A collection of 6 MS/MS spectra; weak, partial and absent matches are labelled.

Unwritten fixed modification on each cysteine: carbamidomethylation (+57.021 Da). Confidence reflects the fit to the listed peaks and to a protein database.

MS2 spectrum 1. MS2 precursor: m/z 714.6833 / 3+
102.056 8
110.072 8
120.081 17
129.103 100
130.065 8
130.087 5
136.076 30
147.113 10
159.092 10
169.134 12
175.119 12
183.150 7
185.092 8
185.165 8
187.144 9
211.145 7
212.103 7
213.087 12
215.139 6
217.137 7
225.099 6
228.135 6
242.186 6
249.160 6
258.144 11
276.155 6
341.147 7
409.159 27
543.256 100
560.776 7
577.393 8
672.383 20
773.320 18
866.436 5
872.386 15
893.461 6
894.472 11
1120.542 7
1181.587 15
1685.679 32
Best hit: no confident match

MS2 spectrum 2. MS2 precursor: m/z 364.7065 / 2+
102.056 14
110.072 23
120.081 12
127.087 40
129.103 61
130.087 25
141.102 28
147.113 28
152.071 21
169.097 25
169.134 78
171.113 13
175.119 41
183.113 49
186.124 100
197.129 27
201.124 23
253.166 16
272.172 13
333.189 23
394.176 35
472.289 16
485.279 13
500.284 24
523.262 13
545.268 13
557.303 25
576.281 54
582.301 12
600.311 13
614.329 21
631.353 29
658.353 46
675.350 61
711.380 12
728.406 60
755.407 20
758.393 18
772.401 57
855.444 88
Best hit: unassigned

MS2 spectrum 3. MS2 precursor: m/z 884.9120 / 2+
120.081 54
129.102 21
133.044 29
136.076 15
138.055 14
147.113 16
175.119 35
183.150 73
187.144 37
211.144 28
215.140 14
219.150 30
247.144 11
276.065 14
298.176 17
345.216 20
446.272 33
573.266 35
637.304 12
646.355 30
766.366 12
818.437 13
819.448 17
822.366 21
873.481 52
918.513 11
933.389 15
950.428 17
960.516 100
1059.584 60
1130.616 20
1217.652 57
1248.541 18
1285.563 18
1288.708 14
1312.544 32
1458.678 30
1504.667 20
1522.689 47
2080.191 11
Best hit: not identified

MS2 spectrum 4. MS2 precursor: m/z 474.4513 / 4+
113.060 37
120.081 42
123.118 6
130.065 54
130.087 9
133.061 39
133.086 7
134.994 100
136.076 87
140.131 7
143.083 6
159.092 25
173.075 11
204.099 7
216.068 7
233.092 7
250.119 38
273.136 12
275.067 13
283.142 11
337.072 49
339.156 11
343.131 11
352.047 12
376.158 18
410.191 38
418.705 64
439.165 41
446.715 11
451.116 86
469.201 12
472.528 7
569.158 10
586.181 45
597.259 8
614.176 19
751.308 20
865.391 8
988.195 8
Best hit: no peptide assigned

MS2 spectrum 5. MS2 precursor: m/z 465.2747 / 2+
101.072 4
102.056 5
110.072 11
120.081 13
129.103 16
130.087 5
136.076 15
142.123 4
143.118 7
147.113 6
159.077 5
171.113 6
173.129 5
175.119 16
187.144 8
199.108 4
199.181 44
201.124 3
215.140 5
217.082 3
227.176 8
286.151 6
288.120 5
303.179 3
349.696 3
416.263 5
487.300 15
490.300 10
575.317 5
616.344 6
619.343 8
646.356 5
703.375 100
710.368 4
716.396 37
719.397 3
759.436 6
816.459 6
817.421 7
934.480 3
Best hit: LISEAIQR, confident
Ion assignments:
101.072 4 immonium Q
102.056 5 immonium E
110.072 11 ?
120.081 13 ?
129.103 16 ?
130.087 5 ?
136.076 15 ?
142.123 4 ?
143.118 7 ?
147.113 6 ?
159.077 5 ?
171.113 6 ?
173.129 5 IS-CO internal
175.119 16 y(1)
187.144 8 ?
199.108 4 ?
199.181 44 a(2)
201.124 3 IS internal
215.140 5 ?
217.082 3 SE internal
227.176 8 b(2)
286.151 6 y(2)-NH3
288.120 5 SEA internal
303.179 3 y(2)
349.696 3 ?
416.263 5 y(3)
487.300 15 y(4)
490.300 10 ?
575.317 5 ?
616.344 6 y(5)
619.343 8 ?
646.356 5 ?
703.375 100 y(6)
710.368 4 ?
716.396 37 ?
719.397 3 ?
759.436 6 ?
816.459 6 y(7)
817.421 7 ?
934.480 3 ?

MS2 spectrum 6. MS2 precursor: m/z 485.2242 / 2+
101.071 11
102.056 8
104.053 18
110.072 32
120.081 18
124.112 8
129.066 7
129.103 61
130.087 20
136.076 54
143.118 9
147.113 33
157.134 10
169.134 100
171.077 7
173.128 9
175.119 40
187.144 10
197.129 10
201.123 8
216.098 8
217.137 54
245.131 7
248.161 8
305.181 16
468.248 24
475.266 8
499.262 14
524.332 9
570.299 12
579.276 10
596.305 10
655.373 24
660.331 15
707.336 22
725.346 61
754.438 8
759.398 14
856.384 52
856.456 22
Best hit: no confident match

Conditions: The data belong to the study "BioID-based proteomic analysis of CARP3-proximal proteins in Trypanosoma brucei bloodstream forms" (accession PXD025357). Derived from Trypanosoma brucei. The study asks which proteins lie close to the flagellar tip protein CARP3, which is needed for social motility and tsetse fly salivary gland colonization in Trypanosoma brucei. Proteins were cut into peptides with trypsin. Measurements were performed with Q Exactive as the instrument. Note that fragments of known charge are reported as if singly charged.